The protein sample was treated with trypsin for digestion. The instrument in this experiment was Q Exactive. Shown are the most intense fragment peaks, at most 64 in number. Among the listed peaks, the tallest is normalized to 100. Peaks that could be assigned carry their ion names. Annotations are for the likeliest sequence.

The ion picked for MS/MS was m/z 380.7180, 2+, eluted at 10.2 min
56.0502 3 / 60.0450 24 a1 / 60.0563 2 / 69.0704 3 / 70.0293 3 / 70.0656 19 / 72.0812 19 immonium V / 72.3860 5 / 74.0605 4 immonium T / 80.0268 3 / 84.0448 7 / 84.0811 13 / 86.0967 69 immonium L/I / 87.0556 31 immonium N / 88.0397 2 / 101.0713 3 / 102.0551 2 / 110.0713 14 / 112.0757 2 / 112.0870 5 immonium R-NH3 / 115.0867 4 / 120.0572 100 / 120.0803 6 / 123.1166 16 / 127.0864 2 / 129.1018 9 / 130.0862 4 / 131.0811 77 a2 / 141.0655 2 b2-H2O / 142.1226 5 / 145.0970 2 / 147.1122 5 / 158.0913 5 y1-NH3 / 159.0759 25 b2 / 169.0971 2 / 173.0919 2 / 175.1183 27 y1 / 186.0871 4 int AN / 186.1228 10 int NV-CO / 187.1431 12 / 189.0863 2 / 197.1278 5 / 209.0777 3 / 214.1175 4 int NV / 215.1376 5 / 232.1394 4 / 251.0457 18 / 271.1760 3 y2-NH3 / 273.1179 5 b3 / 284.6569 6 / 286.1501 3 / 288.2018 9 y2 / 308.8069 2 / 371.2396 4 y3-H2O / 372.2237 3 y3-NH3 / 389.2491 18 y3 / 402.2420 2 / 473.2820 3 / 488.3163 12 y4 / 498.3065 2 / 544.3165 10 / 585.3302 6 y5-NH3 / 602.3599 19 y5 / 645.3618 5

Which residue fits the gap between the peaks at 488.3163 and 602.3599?
Observed 114.0436, residue mass 114.0429, matched to asparagine (N).

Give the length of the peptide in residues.
Residue count: 7.

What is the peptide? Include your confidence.
#1 SANVTLR [firm]
Another precursor seems to contribute: ITAAVQR/2 at m/z 379.73, with b2 215.1376, y3 402.2420, y4 473.2820, y5 544.3165, y6 645.3618